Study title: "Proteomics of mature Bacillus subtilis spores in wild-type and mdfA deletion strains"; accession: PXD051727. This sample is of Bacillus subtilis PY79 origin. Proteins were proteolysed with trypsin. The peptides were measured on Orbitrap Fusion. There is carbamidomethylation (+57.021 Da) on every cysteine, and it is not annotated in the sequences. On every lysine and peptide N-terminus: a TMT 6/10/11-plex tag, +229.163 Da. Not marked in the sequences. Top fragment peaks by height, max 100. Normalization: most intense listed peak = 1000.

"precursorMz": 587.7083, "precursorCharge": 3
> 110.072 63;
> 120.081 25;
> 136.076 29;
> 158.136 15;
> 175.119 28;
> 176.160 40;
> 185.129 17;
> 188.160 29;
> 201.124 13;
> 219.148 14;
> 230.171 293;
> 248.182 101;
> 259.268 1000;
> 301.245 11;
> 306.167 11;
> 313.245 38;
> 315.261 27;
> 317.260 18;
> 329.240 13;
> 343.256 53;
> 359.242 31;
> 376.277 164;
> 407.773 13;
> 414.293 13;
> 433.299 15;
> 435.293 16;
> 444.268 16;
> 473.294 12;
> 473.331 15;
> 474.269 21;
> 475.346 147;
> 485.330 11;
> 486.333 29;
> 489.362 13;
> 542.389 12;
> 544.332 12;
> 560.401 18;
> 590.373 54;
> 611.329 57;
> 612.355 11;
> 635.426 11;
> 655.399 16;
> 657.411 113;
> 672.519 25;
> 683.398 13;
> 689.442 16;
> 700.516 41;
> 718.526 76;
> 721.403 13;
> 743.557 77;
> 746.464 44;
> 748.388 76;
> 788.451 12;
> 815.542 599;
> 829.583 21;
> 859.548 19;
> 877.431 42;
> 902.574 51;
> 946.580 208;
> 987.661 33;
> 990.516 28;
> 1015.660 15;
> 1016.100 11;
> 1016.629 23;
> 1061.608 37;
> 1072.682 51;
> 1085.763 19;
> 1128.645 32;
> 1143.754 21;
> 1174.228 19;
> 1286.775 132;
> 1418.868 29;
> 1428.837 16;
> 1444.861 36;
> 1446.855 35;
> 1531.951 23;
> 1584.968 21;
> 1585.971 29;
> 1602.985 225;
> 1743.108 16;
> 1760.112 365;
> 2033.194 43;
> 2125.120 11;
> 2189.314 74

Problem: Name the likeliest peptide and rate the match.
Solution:
1. LKN[Deamidated]SLGVDVK (very high, 99%)

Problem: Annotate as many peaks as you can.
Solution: 376.277 y1, 475.346 y2, 590.373 y3, 689.442 y4, 746.464 y5, 859.548 y6, 946.580 y7, 1061.608 y8, 1418.868 y9, 343.256 b1, 700.516 b2, 815.542 b3, 902.574 b4, 1015.660 b5, 1072.682 b6, 1286.775 b8, 315.261 a1, 672.519 a2, 987.661 a5, 230.171 tag ion